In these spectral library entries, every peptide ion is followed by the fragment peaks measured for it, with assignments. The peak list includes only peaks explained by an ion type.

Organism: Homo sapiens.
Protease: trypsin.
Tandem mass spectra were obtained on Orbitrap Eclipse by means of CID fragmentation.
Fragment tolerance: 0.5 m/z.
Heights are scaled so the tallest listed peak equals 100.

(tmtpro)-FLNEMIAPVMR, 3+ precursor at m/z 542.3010
251.68; 5 <y4 2+>
287.22; 2 <y5 2+>
343.69; 4 <y6 2+>
404.85; 24 <b4 2+>
409.30; 8 <y7 2+>
470.20; 41 <b5 2+>
473.79; 4 <y8 2+>
502.30; 51 <y4>
503.31; 9 <y4 isotope>
526.87; 100 <b6 2+>
530.74; 6 <y9 2+>
562.43; 39 <b7 2+>
565.37; 4 <b2>
573.33; 69 <y5>
574.34; 13 <y5 isotope>
679.42; 5 <b3>
686.42; 45 <y6>
687.41; 13 <y6 isotope>
808.49; 38 <b4>
809.45; 10 <b4 isotope>
817.43; 8 <y7>
818.44; 2 <y7 isotope>
922.46; 4 <b5-NH3>
939.47; 25 <b5>
940.49; 7 <b5 isotope>
How sure: very high

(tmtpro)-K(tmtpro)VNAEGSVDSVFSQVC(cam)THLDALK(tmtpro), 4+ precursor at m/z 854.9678
451.32; 79 <y1>
564.41; 40 <y2>
635.46; 64 <y3>
648.11; 39 <b7 2+>
750.50; 86 <y4>
798.64; 72 <b10 2+>
819.55; 30 <b2-NH3>
863.54; 32 <y5>
921.76; 41 <b12 2+>
928.50; 100 <b20 3+>
955.22; 48 <y14 2+>
989.92; 72 <b22 3+>
1012.75; 37 <y15 2+>
1234.06; 36 <y20 2+>
How sure: high